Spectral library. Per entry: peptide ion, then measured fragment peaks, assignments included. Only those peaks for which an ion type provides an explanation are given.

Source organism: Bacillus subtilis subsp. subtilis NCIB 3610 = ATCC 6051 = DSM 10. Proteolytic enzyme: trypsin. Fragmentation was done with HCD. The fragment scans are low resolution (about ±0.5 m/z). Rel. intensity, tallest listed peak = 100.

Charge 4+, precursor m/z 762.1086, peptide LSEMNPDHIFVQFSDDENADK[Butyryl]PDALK
201.04 33 b2
260.06 31 y2
330.05 29 b3
331.19 100 y3
519.16 20 b9++
521.47 30 y9++
543.19 64 y5
585.93 21 y10++
643.50 24 y11++
741.46 35 y6
744.37 82 y13++
817.82 27 y14++
856.43 22 y7
1005.24 44 y17++
1041.55 24 y9
Estimated confidence: probable, 85%